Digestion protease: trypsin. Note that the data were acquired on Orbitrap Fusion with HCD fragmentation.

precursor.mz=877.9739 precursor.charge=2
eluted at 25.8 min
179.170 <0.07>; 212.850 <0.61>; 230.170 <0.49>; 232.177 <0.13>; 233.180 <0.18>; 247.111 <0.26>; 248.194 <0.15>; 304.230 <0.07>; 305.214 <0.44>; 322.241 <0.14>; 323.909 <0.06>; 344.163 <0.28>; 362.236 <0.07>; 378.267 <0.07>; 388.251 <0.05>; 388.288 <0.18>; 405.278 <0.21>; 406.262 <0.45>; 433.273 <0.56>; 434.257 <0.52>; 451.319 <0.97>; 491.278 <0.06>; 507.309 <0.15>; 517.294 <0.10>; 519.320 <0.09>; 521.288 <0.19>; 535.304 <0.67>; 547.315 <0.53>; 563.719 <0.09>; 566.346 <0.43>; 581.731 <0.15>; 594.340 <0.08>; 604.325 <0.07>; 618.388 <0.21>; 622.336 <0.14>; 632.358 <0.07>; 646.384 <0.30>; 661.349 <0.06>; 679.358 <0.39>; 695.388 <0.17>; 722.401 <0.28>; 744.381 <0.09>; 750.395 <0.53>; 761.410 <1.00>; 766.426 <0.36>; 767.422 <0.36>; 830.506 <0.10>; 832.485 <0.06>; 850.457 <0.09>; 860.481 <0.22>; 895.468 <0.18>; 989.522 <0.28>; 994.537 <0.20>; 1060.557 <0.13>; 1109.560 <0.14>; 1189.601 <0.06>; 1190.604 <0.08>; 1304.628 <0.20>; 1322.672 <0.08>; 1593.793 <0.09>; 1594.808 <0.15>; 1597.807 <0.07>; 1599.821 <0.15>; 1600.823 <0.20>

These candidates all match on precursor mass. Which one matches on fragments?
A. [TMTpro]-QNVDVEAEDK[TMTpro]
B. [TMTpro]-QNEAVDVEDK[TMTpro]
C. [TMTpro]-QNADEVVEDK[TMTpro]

It is A, [TMTpro]-QNVDVEAEDK[TMTpro]. Count the b and y ions that match: 17 for A, 9 for B and 9 for C.

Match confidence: very strong, 99%
Peak labels:
* 305.214 = cleaved tag
* 405.278 = a1
* 433.273 = b1
* 451.319 = y1
* 519.320 = a2
* 547.315 = b2
* 566.346 = y2
* 618.388 = a3
* 646.384 = b3
* 695.388 = y3
* 744.381 = b4-NH3
* 761.410 = b4
* 766.426 = y4
* 832.485 = a5
* 860.481 = b5
* 895.468 = y5
* 989.522 = b6
* 994.537 = y6
* 1060.557 = b7
* 1109.560 = y7
* 1189.601 = b8
* 1190.604 = b8+i
* 1304.628 = b9
* 1322.672 = y9